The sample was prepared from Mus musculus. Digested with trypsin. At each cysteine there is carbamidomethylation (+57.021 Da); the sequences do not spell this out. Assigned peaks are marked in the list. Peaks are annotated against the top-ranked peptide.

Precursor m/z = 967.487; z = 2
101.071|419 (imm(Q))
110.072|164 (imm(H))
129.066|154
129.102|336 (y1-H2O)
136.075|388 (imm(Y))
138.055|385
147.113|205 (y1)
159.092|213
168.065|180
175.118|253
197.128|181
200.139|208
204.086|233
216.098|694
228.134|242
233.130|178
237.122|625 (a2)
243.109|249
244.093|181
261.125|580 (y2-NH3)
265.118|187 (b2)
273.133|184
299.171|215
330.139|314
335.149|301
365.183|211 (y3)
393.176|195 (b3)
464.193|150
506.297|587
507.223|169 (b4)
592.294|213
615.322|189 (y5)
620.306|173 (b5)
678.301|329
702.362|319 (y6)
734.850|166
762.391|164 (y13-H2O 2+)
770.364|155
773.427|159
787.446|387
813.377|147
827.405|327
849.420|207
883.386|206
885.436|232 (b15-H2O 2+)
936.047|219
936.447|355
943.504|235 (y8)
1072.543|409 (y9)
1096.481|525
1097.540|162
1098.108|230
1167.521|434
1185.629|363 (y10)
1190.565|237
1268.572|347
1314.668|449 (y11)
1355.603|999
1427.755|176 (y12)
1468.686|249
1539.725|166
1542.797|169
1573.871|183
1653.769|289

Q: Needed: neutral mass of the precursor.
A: Neutral mass = 2 × (m/z − 1.00728) = 1932.959 Da.

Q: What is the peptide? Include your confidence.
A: TYQNLEIELQSHLSMK
Match probability: 99%
Apparently also in the isolation window: TNNWVNRPPTLM[+15.9949]EQYNEINAISTACSSGLKECR/4 at m/z 968.21, with y1 175.12, b2 216.10, b3 330.14, y2 335.15, y3 464.19, y7 849.42, y9 1096.48, y10 1167.52, y11 1268.57, y12 1355.60, y13 1468.69, y14 1539.73, y15 1653.77